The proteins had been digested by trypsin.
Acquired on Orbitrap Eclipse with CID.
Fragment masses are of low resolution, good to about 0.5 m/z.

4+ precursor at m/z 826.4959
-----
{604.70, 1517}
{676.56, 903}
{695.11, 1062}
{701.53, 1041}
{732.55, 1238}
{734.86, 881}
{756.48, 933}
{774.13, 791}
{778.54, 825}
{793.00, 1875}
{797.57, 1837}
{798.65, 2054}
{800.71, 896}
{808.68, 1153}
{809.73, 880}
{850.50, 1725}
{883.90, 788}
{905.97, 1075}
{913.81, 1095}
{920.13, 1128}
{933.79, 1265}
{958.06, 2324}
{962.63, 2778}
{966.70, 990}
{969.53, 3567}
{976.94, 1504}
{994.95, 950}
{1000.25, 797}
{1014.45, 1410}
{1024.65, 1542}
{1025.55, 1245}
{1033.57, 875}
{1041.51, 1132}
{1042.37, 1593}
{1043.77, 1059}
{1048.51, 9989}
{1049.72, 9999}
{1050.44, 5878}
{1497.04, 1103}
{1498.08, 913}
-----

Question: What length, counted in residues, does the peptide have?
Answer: The peptide is 23 residues long.

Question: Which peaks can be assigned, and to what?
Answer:
- y7, 701.53
- y9, 913.81
- y12^2, 774.13
- y16^2, 966.70
- y17^2, 1048.51
- y22^3, 962.63
- b9^2, 793.00
- b14^3, 797.57
- b22^3, 1043.77
- y8 or y13-H2O^2, 800.71

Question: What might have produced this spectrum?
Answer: [TMTpro]-IVSGK[TMTpro]DYNVTANSK[TMTpro]LVIITAGAR
Posterior probability: 99%

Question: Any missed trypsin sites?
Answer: Missed sites: 2, after K5 and K14.

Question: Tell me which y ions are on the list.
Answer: y7, y9, y12, y16, y17 and y22.